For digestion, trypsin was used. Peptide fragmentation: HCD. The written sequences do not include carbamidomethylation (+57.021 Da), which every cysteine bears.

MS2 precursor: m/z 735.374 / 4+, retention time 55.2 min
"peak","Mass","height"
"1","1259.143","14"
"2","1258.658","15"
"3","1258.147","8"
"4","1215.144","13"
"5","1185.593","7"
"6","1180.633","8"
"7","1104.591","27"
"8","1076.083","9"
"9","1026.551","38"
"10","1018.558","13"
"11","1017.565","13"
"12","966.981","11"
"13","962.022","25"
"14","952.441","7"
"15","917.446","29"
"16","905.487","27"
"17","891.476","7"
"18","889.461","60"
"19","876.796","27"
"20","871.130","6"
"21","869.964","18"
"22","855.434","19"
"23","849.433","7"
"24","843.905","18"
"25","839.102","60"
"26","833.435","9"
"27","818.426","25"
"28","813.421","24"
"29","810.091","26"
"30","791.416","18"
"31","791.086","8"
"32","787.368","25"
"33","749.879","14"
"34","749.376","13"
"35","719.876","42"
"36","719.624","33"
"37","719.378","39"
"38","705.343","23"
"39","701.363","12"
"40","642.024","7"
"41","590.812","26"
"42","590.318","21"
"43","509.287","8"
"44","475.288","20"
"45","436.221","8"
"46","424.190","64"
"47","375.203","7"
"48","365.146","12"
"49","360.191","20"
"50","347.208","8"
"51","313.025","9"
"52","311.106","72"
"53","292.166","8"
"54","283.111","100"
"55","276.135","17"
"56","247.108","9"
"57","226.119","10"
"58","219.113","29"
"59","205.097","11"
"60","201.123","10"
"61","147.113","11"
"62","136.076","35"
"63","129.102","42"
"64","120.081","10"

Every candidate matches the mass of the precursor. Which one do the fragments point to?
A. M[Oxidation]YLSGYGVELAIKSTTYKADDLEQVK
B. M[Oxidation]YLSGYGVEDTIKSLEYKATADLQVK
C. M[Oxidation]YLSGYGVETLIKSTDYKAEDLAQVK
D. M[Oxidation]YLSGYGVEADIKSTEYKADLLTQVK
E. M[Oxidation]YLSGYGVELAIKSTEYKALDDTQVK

Option E. Totals of matched b and y ions: 17 for A, 12 for B, 12 for C, 13 for D and 25 for E.

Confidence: secure
Peak labels: y(1) = 147.113; y(4) = 475.288; y(5) = 590.318; y(6) = 705.343; y(7) = 818.426; y(8) = 889.461; y(9) = 1017.565; y(9)^2 = 509.287; y(10) = 1180.633; y(10)^2 = 590.812; y(13)^2 = 749.376; y(14)^2 = 813.421; y(15)^2 = 869.964; y(16)^2 = 905.487; y(17)^2 = 962.022; y(18)^2 = 1026.551; y(19)^2 = 1076.083; y(20)^2 = 1104.591; y(21)^3 = 791.086; y(22)^3 = 810.091; y(23)^2 = 1258.147; y(23)^3 = 839.102; y(24)^3 = 876.796; b(2) = 311.106; b(3) = 424.190; y(1)-H2O = 129.102; b(2)-CH4SO = 247.108; b(3)-CH4SO = 360.191; b(9)-CH4SO = 952.441; a(2) = 283.111; prec-CH4SO^4 = 719.378; internal LS = 201.123; internal YK = 292.166; internal SGYG = 365.146; immonium Y = 136.076; prec-CH4SO^4 iso1 = 719.624; prec-CH4SO^4 iso2 = 719.876; y(13)^2 iso1 = 749.879; y(21)^3 iso1 = 791.416; y(23)^2 iso1 = 1258.658